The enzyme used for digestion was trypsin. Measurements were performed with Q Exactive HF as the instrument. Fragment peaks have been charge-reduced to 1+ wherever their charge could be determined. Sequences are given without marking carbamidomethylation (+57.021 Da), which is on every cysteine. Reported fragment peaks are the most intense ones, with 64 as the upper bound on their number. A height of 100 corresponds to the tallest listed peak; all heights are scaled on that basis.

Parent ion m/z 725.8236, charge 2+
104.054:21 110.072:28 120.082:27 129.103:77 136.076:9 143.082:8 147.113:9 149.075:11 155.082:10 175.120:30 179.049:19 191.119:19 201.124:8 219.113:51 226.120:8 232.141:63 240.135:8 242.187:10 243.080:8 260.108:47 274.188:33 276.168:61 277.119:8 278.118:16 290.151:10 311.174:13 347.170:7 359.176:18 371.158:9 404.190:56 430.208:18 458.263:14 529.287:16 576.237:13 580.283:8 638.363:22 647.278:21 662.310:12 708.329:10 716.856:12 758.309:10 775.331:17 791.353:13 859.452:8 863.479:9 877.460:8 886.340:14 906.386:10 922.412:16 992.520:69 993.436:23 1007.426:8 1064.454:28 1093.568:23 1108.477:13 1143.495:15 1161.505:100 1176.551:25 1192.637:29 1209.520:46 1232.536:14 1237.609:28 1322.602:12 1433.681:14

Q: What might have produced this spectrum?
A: FAAPGTDEAEADTR
Confidence in the match: 99%

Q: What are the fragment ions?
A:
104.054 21 n/a
110.072 28 n/a
120.082 27 imm F
129.103 77 n/a
136.076 9 n/a
143.082 8 n/a
147.113 9 n/a
149.075 11 n/a
155.082 10 n/a
175.120 30 y1
179.049 19 n/a
191.119 19 a2
201.124 8 n/a
219.113 51 b2
226.120 8 int(APG)
232.141 63 n/a
240.135 8 int(AAP)
242.187 10 n/a
243.080 8 n/a
260.108 47 n/a
274.188 33 n/a
276.168 61 y2
277.119 8 n/a
278.118 16 n/a
290.151 10 b3
311.174 13 n/a
347.170 7 n/a
359.176 18 n/a
371.158 9 int(PGTD)
404.190 56 n/a
430.208 18 n/a
458.263 14 n/a
529.287 16 n/a
576.237 13 n/a
580.283 8 n/a
638.363 22 n/a
647.278 21 n/a
662.310 12 y6
708.329 10 n/a
716.856 12 n/a
758.309 10 n/a
775.331 17 n/a
791.353 13 y7
859.452 8 n/a
863.479 9 n/a
877.460 8 n/a
886.340 14 n/a
906.386 10 y8
922.412 16 n/a
992.520 69 n/a
993.436 23 n/a
1007.426 8 y9
1064.454 28 y10
1093.568 23 n/a
1108.477 13 n/a
1143.495 15 y11-H2O
1161.505 100 y11
1176.551 25 n/a
1192.637 29 n/a
1209.520 46 n/a
1232.536 14 y12
1237.609 28 n/a
1322.602 12 n/a
1433.681 14 n/a

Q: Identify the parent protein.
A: biotin carboxylase (accC, A0ABY3YZE2), residues 457 to 470.

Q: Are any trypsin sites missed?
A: No missed sites.

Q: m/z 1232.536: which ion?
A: The peak at m/z 1232.536 is the ion y12, which here means the last 12 residues (APGTDEAEADTR), charge 1+.